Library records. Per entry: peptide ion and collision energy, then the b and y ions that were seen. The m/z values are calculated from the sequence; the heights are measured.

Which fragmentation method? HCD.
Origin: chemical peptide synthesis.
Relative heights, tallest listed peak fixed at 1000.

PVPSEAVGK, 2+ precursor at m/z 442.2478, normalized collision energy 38
147.113 : 816 y1
197.128 : 650 b2
204.134 : 543 y2
303.203 : 357 y3
344.187 : 390 y7(2+)
374.240 : 303 y4
503.282 : 249 y5
590.314 : 487 y6
687.367 : 1000 y7

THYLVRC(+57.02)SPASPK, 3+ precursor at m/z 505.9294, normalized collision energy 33
147.113 : 209 y1
239.114 : 556 b2
244.166 : 339 y2
331.198 : 66 y3
402.177 : 102 b3
501.263 : 76 y9(2+)
509.250 : 117 b8(2+)
515.261 : 56 b4
557.805 : 217 y10(2+)
593.295 : 119 b10(2+)
636.811 : 98 b11(2+)
639.337 : 1000 y11(2+)

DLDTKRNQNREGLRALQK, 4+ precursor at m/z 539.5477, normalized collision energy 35
138.089 : 13 y2(2+)
147.113 : 639 y1
229.118 : 167 b2
230.150 : 24 y4(2+)
275.171 : 17 y2
344.145 : 32 b3
365.198 : 15 b6(2+)
393.253 : 31 y7(2+)
476.267 : 17 y12(3+)
528.301 : 101 y13(3+)
566.299 : 55 b14(3+)
604.682 : 331 y15(3+)
627.673 : 64 b16(3+)
643.024 : 1000 y16(3+)
670.359 : 261 b17(3+)
680.719 : 60 y17(3+)

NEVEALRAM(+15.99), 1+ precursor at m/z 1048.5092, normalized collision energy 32
244.093 : 421 b2
343.161 : 380 b3
472.204 : 438 b4
543.241 : 540 b5
577.313 : 311 y5
656.325 : 185 b6
805.424 : 437 y7
812.426 : 1000 b7
883.463 : 542 b8

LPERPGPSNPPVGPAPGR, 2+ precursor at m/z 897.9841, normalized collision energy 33
175.119 : 206 y1
211.144 : 35 b2
329.193 : 267 y3
496.288 : 635 b4
497.283 : 195 y5
554.305 : 181 y6
650.344 : 326 y14(2+)
728.394 : 875 y15(2+)
792.916 : 212 y16(2+)
841.442 : 81 y17(2+)
847.478 : 736 y9
948.490 : 487 b9
1145.606 : 125 y12
1241.664 : 172 b12
1298.685 : 125 b13
1299.680 : 1000 y14
1466.775 : 209 b15

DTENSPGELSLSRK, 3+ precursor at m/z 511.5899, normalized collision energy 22
147.113 : 5 y1
217.082 : 260 b2
252.169 : 2 y4(2+)
295.685 : 10 y5(2+)
346.124 : 33 b3
352.227 : 18 y6(2+)
390.246 : 11 y3
416.748 : 3 y7(2+)
445.259 : 14 y8(2+)
460.167 : 20 b4
493.785 : 290 y9(2+)
503.330 : 13 y4
537.301 : 287 y10(2+)
547.199 : 23 b5
590.362 : 31 y5
594.323 : 706 y11(2+)
658.844 : 1000 y12(2+)
693.828 : 3 b13(2+)
703.446 : 13 y6
709.368 : 8 y13(2+)
830.316 : 6 b8
889.510 : 4 y8
986.563 : 13 y9
1073.595 : 2 y10

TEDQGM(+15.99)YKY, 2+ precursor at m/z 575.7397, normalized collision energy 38
182.081 : 243 y1
231.098 : 1000 b2
310.176 : 701 y2
346.124 : 214 b3
473.239 : 341 y3
485.203 : 28 b8(2+)
531.205 : 57 b5
620.275 : 100 y4
677.296 : 437 y5
805.355 : 126 y6
920.382 : 471 y7
1049.424 : 55 y8

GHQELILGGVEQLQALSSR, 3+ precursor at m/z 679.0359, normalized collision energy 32
175.119 : 178 y1
262.151 : 164 y2
283.140 : 67 b5(2+)
331.185 : 66 y6(2+)
349.183 : 441 y3
453.246 : 128 b9(2+)
462.267 : 397 y4
502.780 : 51 b10(2+)
533.304 : 718 y5
565.273 : 141 b5
622.833 : 69 y12(2+)
631.330 : 153 b12(2+)
661.363 : 1000 y6
678.357 : 483 b6
774.447 : 646 y7
787.420 : 59 b15(2+)
791.441 : 270 b7
848.462 : 103 b8
887.478 : 89 b17(2+)
902.505 : 304 y8
905.484 : 489 b9
1004.552 : 327 b10
1031.548 : 288 y9
1133.595 : 217 b11
1244.659 : 99 y12
1261.654 : 101 b12